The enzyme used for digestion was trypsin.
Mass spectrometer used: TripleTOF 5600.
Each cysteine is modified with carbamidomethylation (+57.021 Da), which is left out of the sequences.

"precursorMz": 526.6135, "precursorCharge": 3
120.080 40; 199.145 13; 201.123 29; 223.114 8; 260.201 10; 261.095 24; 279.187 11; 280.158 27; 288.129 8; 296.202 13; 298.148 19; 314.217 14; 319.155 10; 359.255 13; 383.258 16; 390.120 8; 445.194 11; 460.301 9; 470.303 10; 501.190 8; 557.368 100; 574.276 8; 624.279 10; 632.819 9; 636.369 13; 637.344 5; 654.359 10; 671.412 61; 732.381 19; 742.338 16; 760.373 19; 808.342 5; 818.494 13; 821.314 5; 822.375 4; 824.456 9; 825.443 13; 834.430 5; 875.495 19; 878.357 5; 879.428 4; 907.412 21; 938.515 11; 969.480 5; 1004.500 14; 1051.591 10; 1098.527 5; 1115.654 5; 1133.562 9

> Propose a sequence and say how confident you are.
VTLMEEGFNPTVIK, near certain

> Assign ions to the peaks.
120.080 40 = imm(F); 199.145 13 = ?; 201.123 29 = b2; 223.114 8 = ?; 260.201 10 = y2; 261.095 24 = ?; 279.187 11 = y5(2+); 280.158 27 = ?; 288.129 8 = ?; 296.202 13 = b3-H2O; 298.148 19 = ?; 314.217 14 = ?; 319.155 10 = ?; 359.255 13 = ?; 383.258 16 = ?; 390.120 8 = ?; 445.194 11 = ?; 460.301 9 = ?; 470.303 10 = ?; 501.190 8 = ?; 557.368 100 = y5; 574.276 8 = ?; 624.279 10 = ?; 632.819 9 = y11(2+); 636.369 13 = ?; 637.344 5 = ?; 654.359 10 = ?; 671.412 61 = y6; 732.381 19 = ?; 742.338 16 = b7-H2O; 760.373 19 = ?; 808.342 5 = ?; 818.494 13 = ?; 821.314 5 = ?; 822.375 4 = ?; 824.456 9 = ?; 825.443 13 = ?; 834.430 5 = ?; 875.495 19 = y8; 878.357 5 = ?; 879.428 4 = a8; 907.412 21 = b8; 938.515 11 = ?; 969.480 5 = ?; 1004.500 14 = ?; 1051.591 10 = ?; 1098.527 5 = ?; 1115.654 5 = ?; 1133.562 9 = y10

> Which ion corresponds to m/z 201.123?
That peak, m/z 201.123, is b2: the first 2 residues (VT), charge 1+.

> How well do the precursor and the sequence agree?
The m/z calculates to 526.6130, so the error is +1.0 ppm.